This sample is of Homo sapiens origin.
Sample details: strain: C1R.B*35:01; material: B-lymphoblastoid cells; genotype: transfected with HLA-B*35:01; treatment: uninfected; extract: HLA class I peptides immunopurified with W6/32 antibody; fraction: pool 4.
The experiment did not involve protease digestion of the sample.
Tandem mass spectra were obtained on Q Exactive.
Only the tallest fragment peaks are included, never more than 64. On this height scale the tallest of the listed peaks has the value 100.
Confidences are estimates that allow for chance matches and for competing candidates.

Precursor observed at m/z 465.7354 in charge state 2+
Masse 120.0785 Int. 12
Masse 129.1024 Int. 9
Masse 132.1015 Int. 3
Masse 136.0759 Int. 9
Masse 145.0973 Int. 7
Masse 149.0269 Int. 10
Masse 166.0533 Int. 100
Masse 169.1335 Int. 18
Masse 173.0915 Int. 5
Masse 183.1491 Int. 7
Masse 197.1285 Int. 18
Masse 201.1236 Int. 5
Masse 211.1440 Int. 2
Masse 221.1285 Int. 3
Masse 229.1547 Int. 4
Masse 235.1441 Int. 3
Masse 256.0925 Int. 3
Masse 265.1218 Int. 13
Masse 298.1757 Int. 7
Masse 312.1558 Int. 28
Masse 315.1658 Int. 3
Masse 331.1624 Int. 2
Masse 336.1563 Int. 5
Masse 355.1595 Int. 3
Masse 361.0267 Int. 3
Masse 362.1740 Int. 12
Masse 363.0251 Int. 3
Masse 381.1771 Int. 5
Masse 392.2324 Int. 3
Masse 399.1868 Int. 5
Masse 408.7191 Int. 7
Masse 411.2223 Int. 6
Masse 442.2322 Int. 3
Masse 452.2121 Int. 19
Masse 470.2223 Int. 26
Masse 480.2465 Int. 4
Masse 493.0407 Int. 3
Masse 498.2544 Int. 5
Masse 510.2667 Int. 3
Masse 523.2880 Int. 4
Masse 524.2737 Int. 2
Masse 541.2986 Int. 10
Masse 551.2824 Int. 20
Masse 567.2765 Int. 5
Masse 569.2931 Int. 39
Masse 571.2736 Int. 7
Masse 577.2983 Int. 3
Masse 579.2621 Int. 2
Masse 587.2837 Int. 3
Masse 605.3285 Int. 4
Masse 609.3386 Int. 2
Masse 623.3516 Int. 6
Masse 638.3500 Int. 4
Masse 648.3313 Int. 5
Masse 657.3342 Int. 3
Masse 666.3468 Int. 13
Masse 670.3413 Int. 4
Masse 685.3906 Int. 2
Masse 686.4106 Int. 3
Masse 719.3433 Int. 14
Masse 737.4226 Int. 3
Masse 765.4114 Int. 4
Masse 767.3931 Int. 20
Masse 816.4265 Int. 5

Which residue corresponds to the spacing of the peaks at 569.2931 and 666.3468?
The interval measures 97.0537 and matches proline (P), residue mass 97.0528.

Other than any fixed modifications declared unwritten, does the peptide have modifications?
Yes. What should be reported: oxidation on M9.

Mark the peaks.
y1 +M[Oxidation]: 166.0533
y2 +V: 265.1218
y3 +P: 362.1740
b2 +VP: 197.1285
b4 +VD: 411.2223
b5 +S: 498.2544
b6 +A: 569.2931
b7 +P: 666.3468
b8 +V: 765.4114
y2-CH4SO: 201.1236
y3-CH4SO: 298.1757
y6-CH4SO: 571.2736
y7-CH4SO: 670.3413
y8-CH4SO: 767.3931
b5-H2O: 480.2465
b6-H2O: 551.2824
b7-H2O: 648.3313
a2: 169.1335
a6: 541.2986
a7: 638.3500
a8: 737.4226
int PVD: 312.1558
int PVDS: 399.1868
int PVDSA: 470.2223
int PVDSAP: 567.2765

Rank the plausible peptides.
VPVDSAPVM[Oxidation]
Certainty: firm, 98%

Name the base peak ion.
The peak at m/z 166.0533 is the ion y1, which here means the last residue (M), charge 1+.